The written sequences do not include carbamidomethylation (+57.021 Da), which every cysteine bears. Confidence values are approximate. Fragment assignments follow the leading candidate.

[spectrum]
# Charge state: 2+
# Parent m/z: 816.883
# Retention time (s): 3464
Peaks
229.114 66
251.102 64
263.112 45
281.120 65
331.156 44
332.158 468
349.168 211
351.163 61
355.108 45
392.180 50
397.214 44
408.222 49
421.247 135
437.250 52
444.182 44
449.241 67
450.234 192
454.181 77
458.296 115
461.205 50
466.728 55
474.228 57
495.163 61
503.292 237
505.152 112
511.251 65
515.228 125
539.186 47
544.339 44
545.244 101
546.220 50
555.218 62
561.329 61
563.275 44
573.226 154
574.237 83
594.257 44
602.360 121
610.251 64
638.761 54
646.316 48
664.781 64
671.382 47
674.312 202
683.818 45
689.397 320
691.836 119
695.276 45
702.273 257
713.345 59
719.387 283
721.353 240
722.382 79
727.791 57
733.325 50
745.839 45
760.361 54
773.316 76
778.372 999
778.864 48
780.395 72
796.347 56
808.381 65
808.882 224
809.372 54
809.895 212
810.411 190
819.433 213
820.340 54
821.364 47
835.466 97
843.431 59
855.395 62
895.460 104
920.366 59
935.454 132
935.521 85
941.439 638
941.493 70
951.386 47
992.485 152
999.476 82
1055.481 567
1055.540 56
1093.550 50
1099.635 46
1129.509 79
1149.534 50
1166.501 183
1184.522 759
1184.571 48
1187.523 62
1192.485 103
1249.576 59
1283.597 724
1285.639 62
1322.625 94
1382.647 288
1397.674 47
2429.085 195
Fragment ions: b2 251.102 | y3-H2O 331.156 | b3-H2O 332.158 | y3 349.168 | a4 421.247 | b4 449.241 | int. NYGC 495.163 | y5 561.329 | b6-H2O 674.312 | y12++ 691.836 | y6 721.353 | y7-H2O 760.361 | y7 778.372 | p-NH3++ 808.381 | b7 855.395 | y8 941.439 | y9 1055.481 | y10-H2O 1166.501 | y10 1184.522 | y11 1283.597 | y12 1382.647
Assignment: YSVVENYGCLVDSK
Confidence: 99%
Modifications: only the fixed ones
Monoisotopic mass: 1631.7501 Da
Intensity explained: 46%
Cleavages seen: 9 of 13
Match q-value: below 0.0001
Order taken from the database: Y1-S2, L10-V11, D12-K14

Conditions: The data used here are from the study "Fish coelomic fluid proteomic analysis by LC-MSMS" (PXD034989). The enzyme used for digestion was trypsin. Measurements were performed with timsTOF Pro as the instrument.